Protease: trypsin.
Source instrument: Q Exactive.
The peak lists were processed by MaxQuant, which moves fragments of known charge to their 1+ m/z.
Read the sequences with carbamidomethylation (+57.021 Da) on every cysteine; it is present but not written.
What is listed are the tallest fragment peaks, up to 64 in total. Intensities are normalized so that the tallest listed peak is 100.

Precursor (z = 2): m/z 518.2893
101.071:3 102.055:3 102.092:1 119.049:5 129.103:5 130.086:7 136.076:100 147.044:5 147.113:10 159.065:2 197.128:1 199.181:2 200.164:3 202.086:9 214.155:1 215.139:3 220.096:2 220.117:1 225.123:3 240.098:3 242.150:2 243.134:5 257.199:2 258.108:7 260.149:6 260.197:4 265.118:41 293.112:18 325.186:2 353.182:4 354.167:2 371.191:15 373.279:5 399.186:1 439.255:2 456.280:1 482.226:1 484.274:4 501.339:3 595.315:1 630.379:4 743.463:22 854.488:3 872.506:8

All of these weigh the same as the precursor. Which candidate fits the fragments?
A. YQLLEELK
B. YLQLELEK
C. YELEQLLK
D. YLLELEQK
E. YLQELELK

C fits best.

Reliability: 99%
Explained peaks: 147.113 = y1, 260.197 = y2, 373.279 = y3, 501.339 = y4, 630.379 = y5, 743.463 = y6, 872.506 = y7, 293.112 = b2, 129.103 = y1-H2O, 130.086 = y1-NH3, 854.488 = y7-H2O, 265.118 = a2, 214.155 = int QL-CO, 215.139 = int EL-CO, 225.123 = int EL-H2O, 240.098 = int EQ-H2O, 242.150 = int QL, 243.134 = int EL, 258.108 = int EQ, 353.182 = int LEQ-H2O, 371.191 = int LEQ, 484.274 = int LEQL, 101.071 = immonium Q, 102.055 = immonium E, 136.076 = immonium Y